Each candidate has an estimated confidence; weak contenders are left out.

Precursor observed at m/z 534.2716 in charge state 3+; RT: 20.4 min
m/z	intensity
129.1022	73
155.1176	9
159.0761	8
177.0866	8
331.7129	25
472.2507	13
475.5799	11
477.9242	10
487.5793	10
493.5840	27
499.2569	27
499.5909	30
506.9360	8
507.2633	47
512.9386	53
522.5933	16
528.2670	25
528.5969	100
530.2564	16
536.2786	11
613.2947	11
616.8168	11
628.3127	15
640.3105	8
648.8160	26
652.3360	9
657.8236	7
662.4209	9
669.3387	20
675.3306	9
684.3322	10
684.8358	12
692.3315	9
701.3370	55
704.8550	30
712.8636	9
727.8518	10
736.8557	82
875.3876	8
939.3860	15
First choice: KASQDM[+15.9949]FDKKTKAS (almost certain)
PTMs: oxidation on M6
Theoretical neutral mass: 1599.7927 Da
Mass error: +0.2 ppm
Share of listed intensity explained: 60%
Neutral mass: 1599.793 Da
Peak identities:
p-NH3^3+: 528.60
y13^2+: 736.86
y12^2+: 701.34
p-CH4SO^3+: 512.94
y13-CH4SO^2+: 704.86
b11^2+: 648.82
y6^2+: 331.71
p-H2O^3+: 528.27
y12-CH4SO^2+: 669.34
b5: 530.26
b8: 939.39
b6-CH4SO: 613.29
y9^2+: 536.28
y13-H2O^2+: 727.85
y6: 662.42
b12^2+: 712.86
y12-H2O^2+: 692.33
b8-CH4SO: 875.39
y2: 177.09
y2-H2O: 159.08
y11^2+: 657.82

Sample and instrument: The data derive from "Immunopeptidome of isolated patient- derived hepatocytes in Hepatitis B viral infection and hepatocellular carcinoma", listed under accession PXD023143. Origin (species): Homo sapiens. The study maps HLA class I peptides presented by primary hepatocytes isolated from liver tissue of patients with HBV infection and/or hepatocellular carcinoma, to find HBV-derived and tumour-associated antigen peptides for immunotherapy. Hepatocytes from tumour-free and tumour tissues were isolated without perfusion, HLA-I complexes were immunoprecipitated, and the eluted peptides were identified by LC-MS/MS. Sample details: extract: HLA-I bound peptides (immunoprecipitation). The spectra come from peptides that were not subjected to protease digestion. Peptides were fragmented with HCD and the spectra were recorded on Orbitrap Fusion Lumos.